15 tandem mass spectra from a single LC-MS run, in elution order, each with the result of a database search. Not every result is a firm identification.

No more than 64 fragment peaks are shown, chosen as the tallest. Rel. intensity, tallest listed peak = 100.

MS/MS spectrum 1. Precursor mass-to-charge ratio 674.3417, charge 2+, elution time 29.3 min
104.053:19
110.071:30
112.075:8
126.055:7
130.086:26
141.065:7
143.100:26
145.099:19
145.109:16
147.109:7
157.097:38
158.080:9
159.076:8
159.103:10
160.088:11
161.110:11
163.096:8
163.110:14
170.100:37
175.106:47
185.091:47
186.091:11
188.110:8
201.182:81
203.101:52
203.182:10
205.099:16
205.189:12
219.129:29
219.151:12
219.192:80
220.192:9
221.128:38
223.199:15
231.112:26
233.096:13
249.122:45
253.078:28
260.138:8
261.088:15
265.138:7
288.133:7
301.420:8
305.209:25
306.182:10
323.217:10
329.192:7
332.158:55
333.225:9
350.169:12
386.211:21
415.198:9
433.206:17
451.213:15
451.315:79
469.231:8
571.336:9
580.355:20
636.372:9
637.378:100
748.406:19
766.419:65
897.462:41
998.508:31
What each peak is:
| m/z | ion |
|---|---|
| 637.378 | y_3 |
| 451.315 | y_1 |
| 766.419 | y_4 |
| 332.158 | b_3-H2O |
| 203.101 | b_2 |
| 175.106 | a_2 |
| 185.091 | b_2-H2O |
| 249.122 | TF internal |
| 897.462 | y_5 |
| 221.128 | TF-CO internal |
| 998.508 | y_6 |
| 231.112 | TF-H2O internal |
| 305.209 | cleaved tag |
| 580.355 | y_2 |
| 748.406 | y_4-H2O |
| 104.053 | immonium M |
| 433.206 | b_4-H2O |
| 205.099 | TM-CO internal |
| 451.213 | b_4 |
| 261.088 | ME internal |
| 233.096 | TM internal |
| 350.169 | b_3 |
Peptide call: TTFTMEGEK[iTRAQ8plex], probability 99%
Mods: an iTRAQ 8-plex tag on K9
Error: -0.5 ppm

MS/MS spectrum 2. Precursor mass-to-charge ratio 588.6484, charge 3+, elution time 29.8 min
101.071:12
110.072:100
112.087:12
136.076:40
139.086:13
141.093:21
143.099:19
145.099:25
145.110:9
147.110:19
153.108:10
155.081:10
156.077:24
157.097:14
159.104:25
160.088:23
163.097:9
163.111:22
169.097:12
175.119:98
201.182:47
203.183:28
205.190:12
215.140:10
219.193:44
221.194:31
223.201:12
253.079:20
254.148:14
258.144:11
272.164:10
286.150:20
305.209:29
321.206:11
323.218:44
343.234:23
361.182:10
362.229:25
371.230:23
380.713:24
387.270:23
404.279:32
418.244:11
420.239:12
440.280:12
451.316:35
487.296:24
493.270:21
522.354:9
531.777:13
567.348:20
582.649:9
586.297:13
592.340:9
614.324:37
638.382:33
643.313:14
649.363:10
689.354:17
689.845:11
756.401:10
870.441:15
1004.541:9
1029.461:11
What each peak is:
| m/z | ion |
|---|---|
| 175.119 | y_1 |
| 136.076 | immonium Y |
| 614.324 | y_5 |
| 638.382 | b_3 |
| 404.279 | b_1 |
| 567.348 | b_2 |
| 870.441 | y_7 |
| 101.071 | immonium Q |
| 112.087 | immonium R-NH3 |
| 582.649 | p-NH3+++ |
| 1004.541 | b_7-NH3 |
Peptide call: [iTRAQ8plex]-VYAPASQQPNLDR picked at isotope +1, probability 95%
Mods: an iTRAQ 8-plex tag on the N-terminus

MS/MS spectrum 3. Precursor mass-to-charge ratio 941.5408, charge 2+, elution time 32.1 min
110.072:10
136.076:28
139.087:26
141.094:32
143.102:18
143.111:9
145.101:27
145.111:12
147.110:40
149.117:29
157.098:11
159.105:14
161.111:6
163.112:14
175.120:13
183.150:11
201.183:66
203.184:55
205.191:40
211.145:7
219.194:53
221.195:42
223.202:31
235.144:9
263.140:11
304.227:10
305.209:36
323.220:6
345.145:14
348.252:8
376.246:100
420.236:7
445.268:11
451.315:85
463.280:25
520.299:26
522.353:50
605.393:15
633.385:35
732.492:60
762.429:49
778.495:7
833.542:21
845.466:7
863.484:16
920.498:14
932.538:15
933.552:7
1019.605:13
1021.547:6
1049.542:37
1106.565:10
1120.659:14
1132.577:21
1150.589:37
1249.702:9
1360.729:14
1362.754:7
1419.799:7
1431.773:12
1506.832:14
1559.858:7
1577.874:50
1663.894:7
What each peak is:
| m/z | ion |
|---|---|
| 376.246 | b_1 |
| 451.315 | y_1 |
| 732.492 | y_4 |
| 522.353 | y_2 |
| 762.429 | b_5 |
| 1049.542 | b_8 |
| 1150.589 | b_9 |
| 633.385 | b_4 |
| 520.299 | b_3 |
| 463.280 | b_2 |
| 1132.577 | b_9-H2O |
| 833.542 | y_5 |
| 863.484 | b_6 |
| 605.393 | a_4 |
| 932.538 | p-H2O++ |
| 1360.729 | b_11 |
| 1120.659 | y_8 |
| 920.498 | b_7 |
| 1506.832 | y_12 |
| 1019.605 | y_7 |
| 1431.773 | b_12 |
| 445.268 | b_2-H2O |
| 183.150 | PI-CO internal |
| 1249.702 | y_9 |
| 348.252 | a_1 |
| 1419.799 | y_11 |
| 845.466 | b_6-H2O |
| 211.145 | PI internal |
| 1362.754 | y_10 |
| 1021.547 | a_8 |
Peptide call: [iTRAQ8plex]-ASGLETGETPIAK[iTRAQ8plex], probability 99%
Mods: an iTRAQ 8-plex tag on the N-terminus and an iTRAQ 8-plex tag on K13
Error: +0.1 ppm
Cleavage: one end was not made by the enzyme

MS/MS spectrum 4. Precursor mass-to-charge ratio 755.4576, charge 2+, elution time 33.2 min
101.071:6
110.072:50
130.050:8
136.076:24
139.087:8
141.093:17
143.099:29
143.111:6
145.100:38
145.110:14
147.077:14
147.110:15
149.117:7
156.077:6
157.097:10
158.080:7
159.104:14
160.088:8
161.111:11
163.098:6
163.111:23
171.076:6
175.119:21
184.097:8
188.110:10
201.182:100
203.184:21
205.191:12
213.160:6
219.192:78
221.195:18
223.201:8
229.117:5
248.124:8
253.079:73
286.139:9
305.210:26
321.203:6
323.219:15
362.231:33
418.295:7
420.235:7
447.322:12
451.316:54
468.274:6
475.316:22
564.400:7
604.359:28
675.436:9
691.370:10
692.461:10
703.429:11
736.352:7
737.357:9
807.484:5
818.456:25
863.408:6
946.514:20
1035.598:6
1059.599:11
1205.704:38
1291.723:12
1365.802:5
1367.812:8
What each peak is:
| m/z | ion |
|---|---|
| 451.316 | y_1 |
| 362.231 | b_1 |
| 604.359 | b_3 |
| 305.210 | cleaved tag |
| 818.456 | b_5 |
| 475.316 | b_2 |
| 946.514 | b_6 |
| 447.322 | a_2 |
| 1059.599 | b_7 |
| 703.429 | b_4 |
| 692.461 | y_3 |
| 675.436 | y_3-NH3 |
| 564.400 | y_2 |
| 101.071 | immonium Q |
| 1035.598 | y_6 |
| 807.484 | y_4 |
Peptide call: [iTRAQ8plex]-GIEVDQIK[iTRAQ8plex], probability 99%
Mods: an iTRAQ 8-plex tag on the N-terminus and an iTRAQ 8-plex tag on K8
Error: -1.1 ppm
Cleavage: one end was not made by the enzyme

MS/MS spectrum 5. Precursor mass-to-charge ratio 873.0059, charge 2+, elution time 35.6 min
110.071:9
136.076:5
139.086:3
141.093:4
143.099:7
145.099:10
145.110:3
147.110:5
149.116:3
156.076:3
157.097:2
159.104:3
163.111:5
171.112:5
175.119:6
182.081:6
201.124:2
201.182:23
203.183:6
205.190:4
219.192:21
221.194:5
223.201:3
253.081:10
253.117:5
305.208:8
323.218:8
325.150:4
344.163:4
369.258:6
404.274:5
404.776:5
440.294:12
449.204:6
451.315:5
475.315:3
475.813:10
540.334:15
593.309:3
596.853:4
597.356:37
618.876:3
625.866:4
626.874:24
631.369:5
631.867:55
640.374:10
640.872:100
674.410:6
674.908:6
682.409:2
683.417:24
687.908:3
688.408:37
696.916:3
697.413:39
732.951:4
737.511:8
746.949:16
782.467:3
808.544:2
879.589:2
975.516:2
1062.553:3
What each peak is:
| m/z | ion |
|---|---|
| 640.872 | b_7++ |
| 631.867 | b_7-H2O++ |
| 697.413 | b_8++ |
| 688.408 | b_8-H2O++ |
| 597.356 | b_6++ |
| 746.949 | b_9++ |
| 540.334 | b_5++ |
| 737.511 | b_1 |
| 182.081 | y_1 |
| 253.117 | y_2 |
| 171.112 | VA internal |
| 136.076 | immonium Y |
| 782.467 | b_10++ |
| 808.544 | b_2 |
| 201.124 | SL internal |
| 879.589 | b_3 |
Peptide call: [iTRAQ8plex]-K[iTRAQ8plex]AAAENSLVAY, probability 99%
Mods: an iTRAQ 8-plex tag on the N-terminus and an iTRAQ 8-plex tag on K1
Error: -0.5 ppm
Cleavage: one end was not made by the enzyme

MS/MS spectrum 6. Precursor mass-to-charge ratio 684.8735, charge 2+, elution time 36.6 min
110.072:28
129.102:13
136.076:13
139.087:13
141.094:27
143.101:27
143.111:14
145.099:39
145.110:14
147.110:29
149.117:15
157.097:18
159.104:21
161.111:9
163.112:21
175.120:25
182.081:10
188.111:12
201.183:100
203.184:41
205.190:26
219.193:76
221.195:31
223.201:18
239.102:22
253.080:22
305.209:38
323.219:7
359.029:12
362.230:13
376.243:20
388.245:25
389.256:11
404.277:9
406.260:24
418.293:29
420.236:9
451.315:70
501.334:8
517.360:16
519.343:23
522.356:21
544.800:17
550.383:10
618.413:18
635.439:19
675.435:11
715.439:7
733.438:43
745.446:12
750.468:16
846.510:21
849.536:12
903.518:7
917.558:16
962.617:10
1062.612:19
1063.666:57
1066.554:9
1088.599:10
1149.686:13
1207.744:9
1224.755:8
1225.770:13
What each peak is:
| m/z | ion |
|---|---|
| 418.293 | b_1 |
| 846.510 | b_6 |
| 517.360 | b_2 |
| 136.076 | immonium Y |
| 745.446 | b_5 |
| 182.081 | y_1 |
| 1088.599 | b_9 |
| 903.518 | b_7 |
Peptide call: [iTRAQ8plex]-IVGGNTGQGVY, probability 85%; else anything else, probability 15%
Mods: an iTRAQ 8-plex tag on the N-terminus
Error: -2.0 ppm
Cleavage: one end was not made by the enzyme

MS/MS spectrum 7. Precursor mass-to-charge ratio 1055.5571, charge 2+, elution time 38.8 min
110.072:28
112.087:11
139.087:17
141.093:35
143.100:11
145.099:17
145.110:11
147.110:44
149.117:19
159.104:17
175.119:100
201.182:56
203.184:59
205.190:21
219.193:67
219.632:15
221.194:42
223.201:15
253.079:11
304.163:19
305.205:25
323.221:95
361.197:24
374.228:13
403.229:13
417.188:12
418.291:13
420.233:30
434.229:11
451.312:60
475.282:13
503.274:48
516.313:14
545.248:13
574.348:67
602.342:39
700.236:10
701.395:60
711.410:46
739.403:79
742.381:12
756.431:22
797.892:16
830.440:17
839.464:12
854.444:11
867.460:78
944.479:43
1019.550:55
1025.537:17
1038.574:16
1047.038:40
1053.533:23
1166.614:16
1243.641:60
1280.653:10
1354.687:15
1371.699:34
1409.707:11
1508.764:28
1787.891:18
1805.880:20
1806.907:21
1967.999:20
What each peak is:
| m/z | ion |
|---|---|
| 175.119 | y_1 |
| 739.403 | b_4 |
| 867.460 | b_5 |
| 574.348 | a_3 |
| 1243.641 | y_10 |
| 701.395 | y_6 |
| 503.274 | b_2 |
| 711.410 | a_4 |
| 944.479 | y_8 |
| 1047.038 | p-NH3++ |
| 602.342 | b_3 |
| 1371.699 | y_11 |
| 1508.764 | y_12 |
| 110.072 | immonium H |
| 1053.533 | b_6 |
| 304.163 | y_2 |
| 830.440 | y_7 |
| 797.892 | b_11++ |
| 1166.614 | b_7 |
| 1354.687 | y_11-NH3 |
| 516.313 | y_4 |
| 403.229 | y_3 |
| 475.282 | a_2 |
| 839.464 | a_5 |
| 1409.707 | b_9 |
| 854.444 | b_12++ |
| 112.087 | immonium R-NH3 |
| 1280.653 | b_8 |
Peptide call: [iTRAQ8plex]-Q[Ammonia-loss]SVHQWLNEGQLVER, probability 70%; else anything else, probability 30%

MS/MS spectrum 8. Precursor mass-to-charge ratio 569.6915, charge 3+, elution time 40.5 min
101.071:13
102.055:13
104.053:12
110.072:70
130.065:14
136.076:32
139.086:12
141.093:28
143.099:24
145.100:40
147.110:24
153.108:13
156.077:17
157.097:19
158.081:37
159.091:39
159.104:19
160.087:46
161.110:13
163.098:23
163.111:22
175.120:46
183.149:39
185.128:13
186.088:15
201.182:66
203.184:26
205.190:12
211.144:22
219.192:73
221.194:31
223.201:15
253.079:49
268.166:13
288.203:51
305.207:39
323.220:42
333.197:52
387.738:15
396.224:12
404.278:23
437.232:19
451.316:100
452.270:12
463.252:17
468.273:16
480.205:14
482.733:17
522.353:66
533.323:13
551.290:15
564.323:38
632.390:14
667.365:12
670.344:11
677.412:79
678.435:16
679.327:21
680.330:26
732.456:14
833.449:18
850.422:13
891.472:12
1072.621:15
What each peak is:
| m/z | ion |
|---|---|
| 451.316 | y_1 |
| 677.412 | b_4 |
| 522.353 | y_2 |
| 564.323 | b_3 |
| 1072.621 | b_8 |
| 101.071 | immonium Q |
Peptide call: [iTRAQ8plex]-TSALPIGQIAK[iTRAQ8plex], probability 99%
Mods: an iTRAQ 8-plex tag on the N-terminus and an iTRAQ 8-plex tag on K11
Error: -1.5 ppm
Cleavage: one end was not made by the enzyme

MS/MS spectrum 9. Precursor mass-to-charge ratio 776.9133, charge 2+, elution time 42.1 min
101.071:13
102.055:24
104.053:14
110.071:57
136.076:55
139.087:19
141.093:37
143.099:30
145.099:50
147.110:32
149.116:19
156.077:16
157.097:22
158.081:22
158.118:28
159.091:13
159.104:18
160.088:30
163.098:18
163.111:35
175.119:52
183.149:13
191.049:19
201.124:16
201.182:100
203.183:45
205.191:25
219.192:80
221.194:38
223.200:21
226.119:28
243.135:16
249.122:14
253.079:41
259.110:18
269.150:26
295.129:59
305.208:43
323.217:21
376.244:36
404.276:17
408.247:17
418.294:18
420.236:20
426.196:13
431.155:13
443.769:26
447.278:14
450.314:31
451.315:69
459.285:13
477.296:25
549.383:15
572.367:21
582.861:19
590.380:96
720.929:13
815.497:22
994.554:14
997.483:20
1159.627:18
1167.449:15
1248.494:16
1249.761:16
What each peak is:
| m/z | ion |
|---|---|
| 590.380 | b_3 |
| 295.129 | y_2 |
| 376.244 | b_1 |
| 477.296 | b_2 |
| 102.055 | immonium E |
| 815.497 | b_5 |
| 572.367 | b_3-H2O |
| 1159.627 | b_9 |
| 459.285 | b_2-H2O |
| 101.071 | immonium Q |
Peptide call: [iTRAQ8plex]-ATLPQAESGVFE, probability 99%
Mods: an iTRAQ 8-plex tag on the N-terminus
Error: +2.1 ppm
Cleavage: one end was not made by the enzyme

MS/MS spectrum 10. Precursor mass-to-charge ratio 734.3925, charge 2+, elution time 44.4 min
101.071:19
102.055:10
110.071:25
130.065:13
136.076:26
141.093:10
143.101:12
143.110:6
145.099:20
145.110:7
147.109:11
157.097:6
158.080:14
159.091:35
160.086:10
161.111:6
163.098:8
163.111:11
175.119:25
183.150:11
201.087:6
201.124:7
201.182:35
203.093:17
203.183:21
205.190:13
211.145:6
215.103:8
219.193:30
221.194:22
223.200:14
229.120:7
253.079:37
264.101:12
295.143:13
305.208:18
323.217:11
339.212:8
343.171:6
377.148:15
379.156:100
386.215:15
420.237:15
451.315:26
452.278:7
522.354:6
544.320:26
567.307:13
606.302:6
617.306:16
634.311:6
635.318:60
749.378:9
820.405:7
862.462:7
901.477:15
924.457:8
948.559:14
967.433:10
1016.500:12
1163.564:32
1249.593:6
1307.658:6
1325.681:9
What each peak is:
| m/z | ion |
|---|---|
| 544.320 | y_6 |
| 175.119 | y_1 |
| 901.477 | y_9 |
| 567.307 | b_2 |
| 1016.500 | y_10 |
| 102.055 | immonium E |
| 924.457 | b_5 |
| 452.278 | b_1 |
| 343.171 | y_4-NH3 |
Peptide call: [iTRAQ8plex]-FDEIDAIGGAR, probability 60%; else anything else, probability 40%

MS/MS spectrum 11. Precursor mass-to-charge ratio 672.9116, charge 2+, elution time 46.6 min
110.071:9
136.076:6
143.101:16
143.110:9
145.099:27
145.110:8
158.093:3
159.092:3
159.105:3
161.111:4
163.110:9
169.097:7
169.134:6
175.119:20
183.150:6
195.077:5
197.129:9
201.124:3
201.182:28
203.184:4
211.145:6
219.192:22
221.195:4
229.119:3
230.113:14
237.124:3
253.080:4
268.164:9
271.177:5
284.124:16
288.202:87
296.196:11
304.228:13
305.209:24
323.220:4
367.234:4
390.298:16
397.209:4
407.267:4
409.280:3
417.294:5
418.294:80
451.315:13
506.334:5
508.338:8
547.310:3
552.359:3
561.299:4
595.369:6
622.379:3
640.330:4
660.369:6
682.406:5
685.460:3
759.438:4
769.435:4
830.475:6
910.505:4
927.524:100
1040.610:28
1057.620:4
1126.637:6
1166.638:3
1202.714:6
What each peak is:
| m/z | ion |
|---|---|
| 927.524 | y_9 |
| 288.202 | y_2 |
| 418.294 | b_1 |
| 175.119 | y_1 |
| 390.298 | a_1 |
| 268.164 | PAV internal |
| 169.097 | PA internal |
| 830.475 | y_8 |
| 660.369 | y_6 |
| 271.177 | y_2-NH3 |
| 759.438 | y_7 |
| 367.234 | PAVV internal |
| 561.299 | y_5 |
| 1057.620 | b_8 |
| 910.505 | y_9-NH3 |
| 201.124 | DL-CO internal |
| 685.460 | b_4 |
| 229.119 | DL internal |
| 158.093 | y_1-NH3 |
Peptide call: [iTRAQ8plex]-LPAVVSADLR, probability 99%
Mods: an iTRAQ 8-plex tag on the N-terminus
Error: +0.5 ppm

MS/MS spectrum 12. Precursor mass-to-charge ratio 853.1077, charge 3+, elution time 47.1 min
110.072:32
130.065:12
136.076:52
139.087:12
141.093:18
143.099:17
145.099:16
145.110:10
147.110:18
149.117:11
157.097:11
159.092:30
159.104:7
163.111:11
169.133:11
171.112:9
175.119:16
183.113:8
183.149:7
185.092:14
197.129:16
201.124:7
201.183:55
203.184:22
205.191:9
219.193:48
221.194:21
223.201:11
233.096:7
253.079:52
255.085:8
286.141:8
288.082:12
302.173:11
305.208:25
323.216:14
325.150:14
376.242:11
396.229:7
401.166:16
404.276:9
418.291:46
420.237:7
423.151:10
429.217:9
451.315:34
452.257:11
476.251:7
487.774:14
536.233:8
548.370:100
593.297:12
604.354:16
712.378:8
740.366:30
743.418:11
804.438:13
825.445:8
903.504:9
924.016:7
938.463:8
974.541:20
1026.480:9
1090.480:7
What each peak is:
| m/z | ion |
|---|---|
| 548.370 | y_2 |
| 136.076 | immonium Y |
| 451.315 | y_1 |
| 401.166 | b_4 |
| 288.082 | GDD internal |
| 743.418 | y_7++ |
| 171.112 | b_2 |
| 286.141 | b_3 |
| 924.016 | y_10++ |
Peptide call: IGDDYFTFITEC[Carbamidomethyl]K[iTRAQ8plex]DPK[iTRAQ8plex], probability 85%; else anything else, probability 15%
Mods: carbamidomethylation on C12, an iTRAQ 8-plex tag on K13 and an iTRAQ 8-plex tag on K16
Error: -0.7 ppm

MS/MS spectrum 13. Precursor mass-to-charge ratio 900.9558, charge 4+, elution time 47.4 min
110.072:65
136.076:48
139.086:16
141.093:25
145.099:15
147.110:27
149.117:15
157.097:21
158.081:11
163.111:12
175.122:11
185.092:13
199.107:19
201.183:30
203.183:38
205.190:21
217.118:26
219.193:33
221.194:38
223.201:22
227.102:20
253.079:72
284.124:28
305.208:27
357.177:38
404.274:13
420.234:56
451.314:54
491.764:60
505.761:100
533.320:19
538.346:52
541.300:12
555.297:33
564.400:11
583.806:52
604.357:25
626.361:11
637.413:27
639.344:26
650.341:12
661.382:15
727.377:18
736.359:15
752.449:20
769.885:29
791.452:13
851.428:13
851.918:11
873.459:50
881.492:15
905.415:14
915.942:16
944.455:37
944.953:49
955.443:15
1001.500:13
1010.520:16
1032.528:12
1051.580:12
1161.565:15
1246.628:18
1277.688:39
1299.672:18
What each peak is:
| m/z | ion |
|---|---|
| 505.761 | b_7++ |
| 110.072 | immonium H |
| 420.234 | b_1 |
| 451.314 | y_1 |
| 538.346 | y_2 |
| 583.806 | b_9++ |
| 873.459 | b_6 |
| 136.076 | immonium Y |
| 1277.688 | y_9 |
| 555.297 | b_8++ |
| 769.885 | b_13++ |
| 284.124 | PEG internal |
| 637.413 | y_3 |
| 639.344 | y_9++ |
| 604.357 | b_3 |
| 157.097 | VG internal |
| 227.102 | PE internal |
| 752.449 | y_4 |
| 533.320 | b_2 |
| 199.107 | PE-CO internal |
| 1246.628 | y_21++ |
| 1010.520 | b_7 |
| 1161.565 | y_19++ |
| 661.382 | b_4 |
| 881.492 | y_5 |
| 955.443 | b_16++ |
| 851.428 | b_14++ |
| 1051.580 | y_7 |
Peptide call: [iTRAQ8plex]-DIAGPDHVGLGSDYEGITTVPEGLEDVSK[iTRAQ8plex] with a sodium ion in place of a proton (+21.982 Da) (unlocalised), probability 90%

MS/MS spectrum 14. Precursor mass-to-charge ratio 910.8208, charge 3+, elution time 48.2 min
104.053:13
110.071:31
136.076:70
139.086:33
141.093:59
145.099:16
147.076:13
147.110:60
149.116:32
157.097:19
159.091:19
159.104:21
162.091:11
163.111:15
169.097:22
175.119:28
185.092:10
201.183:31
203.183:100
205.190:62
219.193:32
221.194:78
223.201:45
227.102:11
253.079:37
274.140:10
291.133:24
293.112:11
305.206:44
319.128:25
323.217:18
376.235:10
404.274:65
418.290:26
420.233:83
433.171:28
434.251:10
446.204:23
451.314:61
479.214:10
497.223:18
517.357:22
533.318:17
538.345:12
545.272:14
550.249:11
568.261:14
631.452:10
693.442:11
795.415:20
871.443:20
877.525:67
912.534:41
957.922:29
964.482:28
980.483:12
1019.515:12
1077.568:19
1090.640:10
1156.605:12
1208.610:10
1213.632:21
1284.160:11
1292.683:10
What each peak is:
| m/z | ion |
|---|---|
| 420.233 | b_1 |
| 136.076 | immonium Y |
| 451.314 | y_1 |
| 795.415 | b_4 |
| 533.318 | b_2 |
| 1019.515 | b_15++ |
| 693.442 | y_3 |
Peptide call: [iTRAQ8plex]-DLFDNYNLGVVRPDDELK[iTRAQ8plex], probability 40%; else anything else, probability 60%

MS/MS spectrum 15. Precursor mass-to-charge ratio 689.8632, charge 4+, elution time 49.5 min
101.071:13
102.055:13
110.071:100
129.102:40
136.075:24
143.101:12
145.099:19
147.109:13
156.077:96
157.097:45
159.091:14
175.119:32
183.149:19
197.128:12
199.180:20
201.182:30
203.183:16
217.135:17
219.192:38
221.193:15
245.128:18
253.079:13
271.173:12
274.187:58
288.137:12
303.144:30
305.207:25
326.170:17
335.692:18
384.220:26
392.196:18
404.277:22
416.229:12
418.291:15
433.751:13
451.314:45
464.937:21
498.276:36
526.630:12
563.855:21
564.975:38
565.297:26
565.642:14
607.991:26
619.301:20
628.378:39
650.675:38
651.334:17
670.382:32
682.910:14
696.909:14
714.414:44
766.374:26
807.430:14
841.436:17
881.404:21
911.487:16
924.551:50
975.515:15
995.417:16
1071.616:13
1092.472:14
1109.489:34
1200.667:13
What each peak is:
| m/z | ion |
|---|---|
| 110.071 | immonium H |
| 156.077 | y_1 |
| 628.378 | b_5++ |
| 650.675 | b_11+++ |
| 564.975 | b_9+++ |
| 303.144 | y_2 |
| 607.991 | b_10+++ |
| 563.855 | b_4++ |
| 464.937 | b_6+++ |
| 392.196 | PFF internal |
| 911.487 | b_10++ |
| 975.515 | b_11++ |
| 696.909 | b_6++ |
| 101.071 | immonium Q |
| 102.055 | immonium E |
| 526.630 | b_8+++ |
| 416.229 | y_3 |
Peptide call: [iTRAQ8plex]-K[iTRAQ8plex]FLEEHANDEQPFFLFH, probability 99%
Mods: an iTRAQ 8-plex tag on the N-terminus and an iTRAQ 8-plex tag on K1
Error: +0.6 ppm
Cleavage: one end was not made by the enzyme

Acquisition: organism=Penaeus vannamei. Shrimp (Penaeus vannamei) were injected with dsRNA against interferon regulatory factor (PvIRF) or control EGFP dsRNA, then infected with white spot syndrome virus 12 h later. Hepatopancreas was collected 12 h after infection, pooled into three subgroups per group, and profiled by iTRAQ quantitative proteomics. Recorded for this sample: material: hepatopancreas; treatment: white spot syndrome virus infection; time: 12 h post infection. The enzyme used for digestion was trypsin. Instrument = Q Exactive HF.